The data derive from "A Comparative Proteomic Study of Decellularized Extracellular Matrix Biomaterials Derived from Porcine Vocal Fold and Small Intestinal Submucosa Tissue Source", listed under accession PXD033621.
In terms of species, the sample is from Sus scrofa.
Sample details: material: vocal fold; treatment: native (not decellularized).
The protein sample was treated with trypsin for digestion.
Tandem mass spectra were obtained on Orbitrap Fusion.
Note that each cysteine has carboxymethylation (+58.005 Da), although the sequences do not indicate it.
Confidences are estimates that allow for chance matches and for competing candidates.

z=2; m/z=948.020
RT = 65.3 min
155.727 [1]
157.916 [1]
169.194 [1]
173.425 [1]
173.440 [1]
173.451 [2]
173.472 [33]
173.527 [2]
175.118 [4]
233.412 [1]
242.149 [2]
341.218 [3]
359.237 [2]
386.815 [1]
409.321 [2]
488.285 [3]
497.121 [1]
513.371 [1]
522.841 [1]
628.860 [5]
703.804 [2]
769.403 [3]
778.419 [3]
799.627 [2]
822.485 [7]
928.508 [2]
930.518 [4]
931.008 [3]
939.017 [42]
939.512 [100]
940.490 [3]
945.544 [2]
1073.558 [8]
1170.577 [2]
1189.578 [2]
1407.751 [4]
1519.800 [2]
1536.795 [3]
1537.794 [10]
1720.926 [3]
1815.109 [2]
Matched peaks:
ion	m/z
p-NH3(2+)	939.51
p-H2O(2+)	939.02
y13-NH3	1537.79
y9	1073.56
b7	822.49
b12	1407.75
y1	175.12
y13-NH3(2+)	769.40
b3	341.22
y4	488.29
b13	1536.80
b15	1720.93
b2	242.15
y3	359.24
y10-H2O	1170.58
b13-NH3	1519.80
Ranked matches:
- QLVPIRDQSLQEELAR [90%]
Intensity explained: 72%; Backbone bonds with an ion: 6 of 15; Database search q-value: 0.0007; Order taken from the database: Q1-L2, P4-D7, Q8-E12, L14-A15